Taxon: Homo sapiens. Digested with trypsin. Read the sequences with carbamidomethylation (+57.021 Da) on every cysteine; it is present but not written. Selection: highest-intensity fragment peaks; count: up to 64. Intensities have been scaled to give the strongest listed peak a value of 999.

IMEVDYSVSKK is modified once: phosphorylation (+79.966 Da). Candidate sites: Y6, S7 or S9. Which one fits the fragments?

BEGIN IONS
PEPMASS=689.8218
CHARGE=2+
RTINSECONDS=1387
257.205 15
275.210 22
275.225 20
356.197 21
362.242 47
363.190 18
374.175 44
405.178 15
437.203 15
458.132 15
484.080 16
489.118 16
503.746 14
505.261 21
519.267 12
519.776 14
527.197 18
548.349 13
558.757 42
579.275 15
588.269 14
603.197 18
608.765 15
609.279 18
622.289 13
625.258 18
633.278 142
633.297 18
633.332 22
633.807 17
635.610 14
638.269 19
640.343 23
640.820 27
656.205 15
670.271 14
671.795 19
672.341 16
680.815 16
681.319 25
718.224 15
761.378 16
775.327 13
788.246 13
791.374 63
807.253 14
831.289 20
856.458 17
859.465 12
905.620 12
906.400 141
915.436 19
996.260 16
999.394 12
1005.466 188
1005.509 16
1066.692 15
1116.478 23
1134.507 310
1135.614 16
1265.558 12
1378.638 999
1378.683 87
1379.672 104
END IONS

Y6, not S7, is consistent with y5 at 548.349 and b6 at 831.289. The assignment to Y6 agrees with y3 at 362.242, y5 at 548.349 and b6 at 831.289, while the assignment to S9 does not. Assigned site Y6: IMEVDY(ph)SVSKK.

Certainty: 0.99
Fragment annotation:
  275.210 y2
  362.242 y3
  374.175 b3
  458.132 int(VDY(ph))
  548.349 y5
  558.757 y9-18(2+)
  588.269 b5
  633.278 y10(2+)
  640.820 prec-98(2+)
  680.815 prec-18(2+)
  681.319 prec-17(2+)
  791.374 y6
  831.289 b6
  906.400 y7
  999.394 b8-18
  1005.466 y8
  1116.478 y9-18
  1134.507 y9
  1265.558 y10
  1378.638 prec